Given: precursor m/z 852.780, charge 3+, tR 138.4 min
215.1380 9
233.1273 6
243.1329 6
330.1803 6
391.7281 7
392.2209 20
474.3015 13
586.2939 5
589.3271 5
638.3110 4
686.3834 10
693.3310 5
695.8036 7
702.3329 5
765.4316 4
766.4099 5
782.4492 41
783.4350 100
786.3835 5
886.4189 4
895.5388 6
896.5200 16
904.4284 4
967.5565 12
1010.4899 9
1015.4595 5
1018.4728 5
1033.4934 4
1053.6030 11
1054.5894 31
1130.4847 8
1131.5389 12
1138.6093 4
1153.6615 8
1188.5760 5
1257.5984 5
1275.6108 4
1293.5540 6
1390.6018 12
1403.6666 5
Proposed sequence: FSLYQHQGGLGSQVSALPPN(+0.98)SLVR, strong, 90%
Modified residues: deamidation on N20
Chemical formula: C114H178N32O35
Theoretical neutral mass: 2555.3132 Da
Backbone bonds with an ion: 12 of 23
Residues the ladder does not order: F1-Q7, L10-G11, S21-R24
Peak labels:
- 330.1803: b3-H2O
- 392.2209: y7++
- 474.3015: y4
- 589.3271: y5
- 638.3110: b12++
- 686.3834: y6
- 693.3310: b13-H2O++
- 702.3329: b13++
- 765.4316: y7-H2O
- 766.4099: y7-NH3
- 783.4350: y7
- 786.3835: b15-H2O++
- 886.4189: b7-H2O
- 896.5200: y8
- 904.4284: b7
- 967.5565: y9
- 1018.4728: b9
- 1033.4934: b20-NH3++
- 1054.5894: y10
- 1153.6615: y11
- 1188.5760: b11
- 1257.5984: b12-H2O
- 1275.6108: b12
- 1403.6666: b13

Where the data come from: Organisms in this study: Macaca mulatta and Rattus norvegicus. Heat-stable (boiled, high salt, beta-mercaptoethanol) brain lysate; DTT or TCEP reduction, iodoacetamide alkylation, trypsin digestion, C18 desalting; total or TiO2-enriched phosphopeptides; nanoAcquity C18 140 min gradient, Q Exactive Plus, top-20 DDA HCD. The sample: material: dorsolateral prefrontal cortex; time: 25.3 years of age; age group: aged; extract: heat-stable fraction, total lysate (unenriched). Enzyme used for proteolysis: trypsin.